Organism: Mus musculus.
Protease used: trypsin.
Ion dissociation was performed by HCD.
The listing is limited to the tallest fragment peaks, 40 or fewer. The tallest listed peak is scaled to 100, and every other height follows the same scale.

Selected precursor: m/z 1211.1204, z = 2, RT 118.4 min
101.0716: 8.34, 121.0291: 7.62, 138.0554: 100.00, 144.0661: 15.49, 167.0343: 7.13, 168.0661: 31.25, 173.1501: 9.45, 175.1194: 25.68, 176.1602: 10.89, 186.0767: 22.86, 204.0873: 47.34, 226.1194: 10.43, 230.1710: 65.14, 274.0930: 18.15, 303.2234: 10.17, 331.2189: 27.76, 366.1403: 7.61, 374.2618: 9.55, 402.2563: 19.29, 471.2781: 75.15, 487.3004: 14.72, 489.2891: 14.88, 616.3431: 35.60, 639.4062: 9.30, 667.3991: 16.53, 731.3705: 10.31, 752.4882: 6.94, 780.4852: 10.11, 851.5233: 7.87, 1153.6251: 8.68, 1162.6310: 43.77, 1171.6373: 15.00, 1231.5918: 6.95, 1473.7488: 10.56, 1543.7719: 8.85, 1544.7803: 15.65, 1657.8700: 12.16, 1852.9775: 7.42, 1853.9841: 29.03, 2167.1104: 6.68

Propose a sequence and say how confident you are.
(tmt)-TAS(ph)PVIALQNGLSEDEALQR (0.99)

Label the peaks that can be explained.
101.0716 is imm Q, 175.1194 is y1, 230.1710 is cleaved tag, 303.2234 is a1, 331.2189 is b1, 374.2618 is a2, 402.2563 is b2, 471.2781 is b3-H3PO4, 487.3004 is y4, 616.3431 is y5, 667.3991 is b5-H3PO4, 731.3705 is y6, 780.4852 is b6-H3PO4, 851.5233 is b7-H3PO4, 1231.5918 is y11, 1543.7719 is y14, 1544.7803 is y14 M+1, 1852.9775 is y17

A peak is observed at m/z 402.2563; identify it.
The ion at m/z 402.2563 is b2, corresponding to the first 2 residues (TA), charge 1+.